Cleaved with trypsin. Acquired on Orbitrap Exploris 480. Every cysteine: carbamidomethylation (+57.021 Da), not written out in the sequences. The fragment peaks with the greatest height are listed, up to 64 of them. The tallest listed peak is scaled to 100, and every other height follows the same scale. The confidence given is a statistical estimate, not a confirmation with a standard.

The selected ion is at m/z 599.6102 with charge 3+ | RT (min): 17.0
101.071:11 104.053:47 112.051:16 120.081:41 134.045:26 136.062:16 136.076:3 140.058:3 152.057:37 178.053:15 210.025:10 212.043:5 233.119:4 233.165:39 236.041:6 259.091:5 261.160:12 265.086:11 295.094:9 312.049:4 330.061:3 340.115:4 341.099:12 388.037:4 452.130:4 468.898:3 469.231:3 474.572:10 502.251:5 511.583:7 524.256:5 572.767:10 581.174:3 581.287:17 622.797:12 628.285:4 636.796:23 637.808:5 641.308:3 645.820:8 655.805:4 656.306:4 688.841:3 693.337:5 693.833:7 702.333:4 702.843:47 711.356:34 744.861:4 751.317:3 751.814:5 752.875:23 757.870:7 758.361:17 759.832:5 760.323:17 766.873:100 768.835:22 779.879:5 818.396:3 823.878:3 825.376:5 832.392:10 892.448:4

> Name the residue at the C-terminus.
D = aspartate.

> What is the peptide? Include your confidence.
FLGEGHHRVQENQMD 0.99

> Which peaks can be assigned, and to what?
134.045 y1, 265.086 y2, 768.835 y13^2, 825.376 y14^2, 261.160 b2, 641.308 b6, 645.820 b11^2, 702.843 b12^2, 766.873 b13^2, 832.392 b14^2, 759.832 y13-H2O^2, 760.323 y13-NH3^2, 693.833 b12-H2O^2, 757.870 b13-H2O^2, 758.361 b13-NH3^2, 823.878 b14-NH3^2, 233.165 a2, 101.071 imm Q, 104.053 imm M, 120.081 imm F